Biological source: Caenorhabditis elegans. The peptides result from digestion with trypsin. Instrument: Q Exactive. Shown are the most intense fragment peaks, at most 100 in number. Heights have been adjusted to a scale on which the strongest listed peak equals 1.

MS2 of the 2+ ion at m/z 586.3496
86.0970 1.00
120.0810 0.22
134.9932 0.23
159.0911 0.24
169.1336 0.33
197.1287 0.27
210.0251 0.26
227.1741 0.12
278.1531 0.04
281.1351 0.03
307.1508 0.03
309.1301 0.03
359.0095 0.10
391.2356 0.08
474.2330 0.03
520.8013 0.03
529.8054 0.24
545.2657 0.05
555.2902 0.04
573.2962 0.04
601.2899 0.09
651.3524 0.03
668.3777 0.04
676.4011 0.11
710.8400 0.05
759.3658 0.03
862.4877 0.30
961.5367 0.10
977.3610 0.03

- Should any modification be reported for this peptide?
  None.

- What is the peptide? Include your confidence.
  IPVWTAILMK [near certain, 99%]

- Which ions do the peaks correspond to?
  L/I immonium (86.0970) | W immonium (159.0911) | internal-PV-28 (169.1336) | internal-PV (197.1287) | internal-IL (227.1741) | y2 (278.1531) | y3 (391.2356) | y9-18^2 (520.8013) | y9^2 (529.8054) | internal-PVWTA (555.2902) | b6 (668.3777) | y6 (676.4011) | y7 (862.4877) | y8 (961.5367)

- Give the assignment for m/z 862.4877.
  m/z 862.4877 represents y7, namely the last 7 residues (WTAILMK), charge 1+.

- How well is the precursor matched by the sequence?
  A theoretical m/z of 586.3490 puts the error at +1.0 ppm.

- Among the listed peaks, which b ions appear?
  b6.

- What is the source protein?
  Probable DNA replication complex GINS protein PSF2 (psf-2, O62193), residues 45 to 54.